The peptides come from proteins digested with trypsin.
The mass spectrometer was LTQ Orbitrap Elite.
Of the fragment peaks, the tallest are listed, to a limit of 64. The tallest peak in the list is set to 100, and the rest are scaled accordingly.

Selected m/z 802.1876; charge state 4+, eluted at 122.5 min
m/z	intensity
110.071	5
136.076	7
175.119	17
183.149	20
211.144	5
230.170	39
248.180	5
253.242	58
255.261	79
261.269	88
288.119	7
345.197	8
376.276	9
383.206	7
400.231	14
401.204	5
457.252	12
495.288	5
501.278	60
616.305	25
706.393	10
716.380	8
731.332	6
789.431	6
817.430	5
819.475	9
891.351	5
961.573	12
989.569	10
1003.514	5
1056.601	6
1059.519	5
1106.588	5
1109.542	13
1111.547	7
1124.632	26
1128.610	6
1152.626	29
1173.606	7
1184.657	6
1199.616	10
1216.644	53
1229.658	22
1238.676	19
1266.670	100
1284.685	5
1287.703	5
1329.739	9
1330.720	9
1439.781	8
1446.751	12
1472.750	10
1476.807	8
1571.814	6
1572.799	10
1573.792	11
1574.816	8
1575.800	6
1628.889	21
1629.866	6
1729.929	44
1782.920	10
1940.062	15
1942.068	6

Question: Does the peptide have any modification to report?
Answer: Yes, this peptide carries a TMT 6/10/11-plex tag on the N-terminus, a TMT 6/10/11-plex tag on K2 and a TMT 6/10/11-plex tag on K17.

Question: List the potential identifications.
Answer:
  [+229.1629]-DK[+229.1629]EGTYNPITGELIGAK[+229.1629]DDTPQR, very high, 99%

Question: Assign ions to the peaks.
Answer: 175.119 y1; 400.231 y3; 501.278 y4; 616.305 y5; 731.332 y6; 1216.644 y9; 1329.739 y10; 1628.889 y13; 1729.929 y14; 1940.062 y16; 345.197 b1; 989.569 b5; 495.288 b5^2; 1152.626 b6; 1266.670 b7; 1476.807 b9; 789.431 b10^2; 383.206 y3-NH3; 1199.616 y9-NH3; 961.573 a5; 1124.632 a6; 1238.676 a7; 183.149 internal-PI-CO; 211.144 internal-PI; 288.119 internal-EGT; 401.204 internal-ITGE; 136.076 Y immonium; 230.170 tag ion

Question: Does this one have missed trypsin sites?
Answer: 2 missed, following K2 and K17.

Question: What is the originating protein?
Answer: Microtubule-associated protein Jupiter (MGAL_10B036561, A0A8B6CCQ8), residues 459 to 481.

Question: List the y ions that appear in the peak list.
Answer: y1, y3, y4, y5, y6, y9, y10, y13, y14 and y16.